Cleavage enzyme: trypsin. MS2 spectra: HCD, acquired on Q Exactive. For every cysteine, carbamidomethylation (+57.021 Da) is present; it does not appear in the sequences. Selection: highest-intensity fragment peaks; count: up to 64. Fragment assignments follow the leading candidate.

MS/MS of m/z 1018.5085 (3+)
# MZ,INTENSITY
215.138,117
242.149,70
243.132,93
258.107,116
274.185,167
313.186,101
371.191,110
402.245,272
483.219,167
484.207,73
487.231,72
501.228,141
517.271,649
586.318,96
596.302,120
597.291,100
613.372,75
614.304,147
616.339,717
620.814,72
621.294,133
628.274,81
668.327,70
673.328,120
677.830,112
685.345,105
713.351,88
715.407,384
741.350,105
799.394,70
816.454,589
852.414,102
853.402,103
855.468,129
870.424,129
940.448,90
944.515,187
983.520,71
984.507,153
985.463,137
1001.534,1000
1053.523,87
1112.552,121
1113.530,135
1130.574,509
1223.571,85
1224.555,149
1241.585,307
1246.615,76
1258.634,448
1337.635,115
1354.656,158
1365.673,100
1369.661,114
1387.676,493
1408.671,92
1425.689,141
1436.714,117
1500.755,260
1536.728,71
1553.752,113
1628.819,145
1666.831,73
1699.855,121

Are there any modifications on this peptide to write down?
Negative.

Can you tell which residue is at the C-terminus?
Arginine, R.

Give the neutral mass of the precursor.
The value is 3052.504 Da, the product of (m/z − 1.00728) and 3.

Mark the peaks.
215.138 a2+
242.149 internal QL
243.132 b2+
258.107 internal EQ
274.185 y2+
313.186 internal QLA
371.191 internal QLE
402.245 y3+
483.219 b5-H2O+
484.207 b5-NH3+
501.228 b5+
517.271 y4+
596.302 b6-H2O+
597.291 b6-NH3+
616.339 y5+
620.814 y11-H2O++
668.327 b7-NH3+
685.345 b7+
715.407 y6+
799.394 b8+
816.454 y7+
852.414 b9-H2O+
853.402 b9-NH3+
870.424 b9+
944.515 y8+
983.520 y9-H2O+
984.507 y9-NH3+
985.463 b10+
1001.534 y9+
1130.574 y10+
1223.571 b12-H2O+
1224.555 b12-NH3+
1258.634 y11+
1337.635 b13-NH3+
1354.656 b13+
1369.661 y12-H2O+
1387.676 y12+
1408.671 b14-NH3+
1425.689 b14+
1500.755 y13+
1536.728 b15-NH3+
1553.752 b15+
1628.819 y14+
1666.831 b16+
1699.855 y15+

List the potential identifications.
EISNGIANADQQLAQLEQEGQTVVDQVR
Probability correct: 99%

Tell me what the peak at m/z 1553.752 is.
The annotation at m/z 1553.752 is b15+, which stands for the first 15 residues (EISNGIANADQQLAQ), charge 1+.